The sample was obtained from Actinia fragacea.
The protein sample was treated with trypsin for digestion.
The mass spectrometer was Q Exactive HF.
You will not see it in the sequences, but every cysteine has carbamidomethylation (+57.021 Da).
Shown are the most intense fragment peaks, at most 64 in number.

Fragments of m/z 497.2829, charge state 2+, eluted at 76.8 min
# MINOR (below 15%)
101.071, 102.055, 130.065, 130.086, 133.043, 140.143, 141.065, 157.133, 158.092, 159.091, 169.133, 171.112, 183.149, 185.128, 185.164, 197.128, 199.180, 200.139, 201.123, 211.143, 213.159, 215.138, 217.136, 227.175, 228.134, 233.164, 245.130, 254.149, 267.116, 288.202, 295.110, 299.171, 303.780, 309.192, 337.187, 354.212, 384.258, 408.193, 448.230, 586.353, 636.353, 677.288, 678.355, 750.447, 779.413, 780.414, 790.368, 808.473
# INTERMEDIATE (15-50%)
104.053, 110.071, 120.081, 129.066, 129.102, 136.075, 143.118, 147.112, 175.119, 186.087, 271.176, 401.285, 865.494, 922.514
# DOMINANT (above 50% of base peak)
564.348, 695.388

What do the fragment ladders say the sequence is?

The precursor appears at m/z 497.2829 with charge 2+; its neutral mass is 992.551 Da.

y ladder as read from the C-terminus, with water plus a proton (19.018) as the base:
y1 175.119: +156.101 = R
y2 288.202: +113.083 = L/I
y3 401.285: +113.083 = L/I
y4 564.348: +163.063 = Y
y5 695.388: +131.040 = M
y6 808.473: +113.085 = L/I
y7 865.494: +57.021 = G
y8 922.514: +57.020 = G
Interval from the last y ion to the full peptide (MH+): 71.04 = A

b fragments, read from the N-terminus, starting with one proton (1.007):
b 129.066: +128.059 = possibly Q, or A + G
b 186.087: +57.021 = G
b 299.171: +113.084 = L/I

The peptide assignment is AGGLMYLLR, for which the calculated mass is 992.548 Da. Note that the steps do not separate L from I.

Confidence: near certain, 99%
Fragment assignments: 175.119 is y1; 288.202 is y2; 401.285 is y3; 564.348 is y4; 695.388 is y5; 808.473 is y6; 865.494 is y7; 922.514 is y8; 129.066 is b2; 186.087 is b3; 299.171 is b4; 271.176 is y2-NH3; 384.258 is y3-NH3; 101.071 is a2; 158.092 is a3; 143.118 is internal GL-CO; 171.112 is internal GL; 199.180 is internal LL-CO; 217.136 is internal LM-CO; 227.175 is internal LL; 228.134 is internal GGL; 245.130 is internal LM; 267.116 is internal MY-CO; 295.110 is internal MY; 408.193 is internal LMY; 104.053 is immonium M; 136.075 is immonium Y